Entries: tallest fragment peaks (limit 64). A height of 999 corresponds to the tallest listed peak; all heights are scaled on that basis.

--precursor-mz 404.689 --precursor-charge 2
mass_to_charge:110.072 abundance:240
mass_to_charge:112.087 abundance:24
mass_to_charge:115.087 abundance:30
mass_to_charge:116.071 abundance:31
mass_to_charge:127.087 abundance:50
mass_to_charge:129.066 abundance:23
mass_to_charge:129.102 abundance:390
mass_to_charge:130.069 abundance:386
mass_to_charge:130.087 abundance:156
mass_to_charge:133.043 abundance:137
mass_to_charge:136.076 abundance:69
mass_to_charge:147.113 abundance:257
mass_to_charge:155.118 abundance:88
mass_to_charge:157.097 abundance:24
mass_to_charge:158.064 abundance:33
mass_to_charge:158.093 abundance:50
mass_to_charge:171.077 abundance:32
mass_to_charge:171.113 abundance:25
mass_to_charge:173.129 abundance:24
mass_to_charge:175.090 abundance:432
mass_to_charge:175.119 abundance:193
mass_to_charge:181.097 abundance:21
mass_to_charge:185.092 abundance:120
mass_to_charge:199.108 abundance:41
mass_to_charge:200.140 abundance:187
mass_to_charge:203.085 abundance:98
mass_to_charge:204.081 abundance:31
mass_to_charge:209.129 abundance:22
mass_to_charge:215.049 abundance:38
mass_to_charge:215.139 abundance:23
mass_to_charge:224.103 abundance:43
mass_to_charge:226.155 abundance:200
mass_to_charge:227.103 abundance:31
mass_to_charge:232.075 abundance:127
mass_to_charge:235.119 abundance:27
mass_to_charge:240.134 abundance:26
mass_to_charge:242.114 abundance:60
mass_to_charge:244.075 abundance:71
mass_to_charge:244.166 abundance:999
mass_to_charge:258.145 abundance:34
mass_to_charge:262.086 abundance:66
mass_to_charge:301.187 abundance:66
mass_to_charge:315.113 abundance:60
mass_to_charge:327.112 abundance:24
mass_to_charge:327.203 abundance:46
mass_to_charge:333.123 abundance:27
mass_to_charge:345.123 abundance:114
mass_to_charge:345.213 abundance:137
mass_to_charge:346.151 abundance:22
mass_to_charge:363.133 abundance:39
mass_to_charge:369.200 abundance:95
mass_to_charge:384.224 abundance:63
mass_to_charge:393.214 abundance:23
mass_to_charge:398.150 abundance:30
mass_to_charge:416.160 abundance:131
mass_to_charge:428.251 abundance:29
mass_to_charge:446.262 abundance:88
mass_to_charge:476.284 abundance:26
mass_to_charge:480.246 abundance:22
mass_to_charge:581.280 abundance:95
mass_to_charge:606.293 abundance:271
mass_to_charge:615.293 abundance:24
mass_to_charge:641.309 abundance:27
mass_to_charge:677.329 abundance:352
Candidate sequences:
1. MAC(cam)TTPK [near certain]
Explained intensity: 62% | Backbone bonds with an ion: 6 of 6 | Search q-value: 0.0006 | Source protein: WAP four-disulfide core domain protein 2 (Wfdc2, Q9DAU7) | Location: 167-173 | Species: Mus musculus | Neutral mass: 807.363 Da | Order not fixed by the main ion series: none
Peak assignments:
y1-H2O 129.102
y1-NH3 130.087
imm. C(cam) 133.043
y1 147.113
internal TP-CO 171.113
a2 175.090
internal TP-H2O 181.097
internal TP 199.108
b2 203.085
internal AC(cam)-CO 204.081
y2-H2O 226.155
internal AC(cam) 232.075
internal C(cam)T-H2O 244.075
y2 244.166
internal C(cam)T 262.086
internal AC(cam)T-H2O 315.113
y3-H2O 327.203
internal AC(cam)T 333.123
internal C(cam)TT-H2O 345.123
y3 345.213
internal C(cam)TT 363.133
y4-H2O 428.251
y4 446.262
y5 606.293
y6 677.329

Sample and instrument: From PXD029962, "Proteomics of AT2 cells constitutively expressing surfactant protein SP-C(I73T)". Derived from Mus musculus. The proteins underwent trypsin digestion. The fragmentation method was HCD, and the measurements were made on Q Exactive HF.